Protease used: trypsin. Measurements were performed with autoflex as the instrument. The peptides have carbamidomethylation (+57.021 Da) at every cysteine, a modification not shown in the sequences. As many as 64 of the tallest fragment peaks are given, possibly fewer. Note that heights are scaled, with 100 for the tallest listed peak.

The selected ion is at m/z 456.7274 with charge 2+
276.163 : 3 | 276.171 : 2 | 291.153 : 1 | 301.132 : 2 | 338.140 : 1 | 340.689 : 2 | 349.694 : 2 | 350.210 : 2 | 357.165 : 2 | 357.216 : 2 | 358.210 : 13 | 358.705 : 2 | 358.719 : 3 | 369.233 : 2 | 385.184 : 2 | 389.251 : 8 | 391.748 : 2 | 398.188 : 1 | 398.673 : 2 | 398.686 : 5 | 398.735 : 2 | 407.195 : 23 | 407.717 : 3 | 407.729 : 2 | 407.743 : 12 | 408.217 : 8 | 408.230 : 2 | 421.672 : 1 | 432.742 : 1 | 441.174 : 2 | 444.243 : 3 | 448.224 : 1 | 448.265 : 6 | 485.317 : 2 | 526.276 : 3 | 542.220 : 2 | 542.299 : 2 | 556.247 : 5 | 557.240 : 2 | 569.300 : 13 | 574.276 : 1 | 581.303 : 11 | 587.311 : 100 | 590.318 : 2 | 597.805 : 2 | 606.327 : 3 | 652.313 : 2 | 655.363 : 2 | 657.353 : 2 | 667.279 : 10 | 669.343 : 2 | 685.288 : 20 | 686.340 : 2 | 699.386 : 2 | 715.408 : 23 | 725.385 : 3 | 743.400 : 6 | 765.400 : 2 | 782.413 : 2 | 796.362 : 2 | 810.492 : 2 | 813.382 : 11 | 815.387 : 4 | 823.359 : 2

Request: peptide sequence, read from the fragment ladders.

Precursor m/z = 456.7274, charge = 2+, neutral mass = 911.440 Da.

Reading the y ions from the C-terminus, with water plus a proton (19.018) as the start:
y2 276.163: +257.145 = a gap consistent with E + K, or R + T
y3 389.251: +113.088 = L/I
y4 556.247: +166.996 = S(+79.97)
y5 685.288: +129.041 = E
y6 813.382: +128.094 = K
Remainder from the last y ion to MH+: 99.07 = V

What the steps support is VKES[+79.9663]L(257.145 Da); they leave the rest open. Each L may be isoleucine.

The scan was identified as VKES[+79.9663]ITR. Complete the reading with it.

TR accounts for the 257.145 gap (calc. 257.149).
Peptide mass: 911.448 Da (calculated).

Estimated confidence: 0.90
Alternatives: VKESIT[+79.9663]R (prob. 0.10)
Marked peaks for the leading candidate:
m/z 276.163: y_2
m/z 358.210: y_6-H3PO4++
m/z 389.251: y_3
m/z 398.188: y_6-H2O++
m/z 398.686: y_6-NH3++
m/z 407.195: y_6++
m/z 407.743: precursor-H3PO4++
m/z 556.247: y_4
m/z 587.311: y_5-H3PO4
m/z 667.279: y_5-H2O
m/z 685.288: y_5
m/z 715.408: y_6-H3PO4
m/z 796.362: y_6-NH3
m/z 813.382: y_6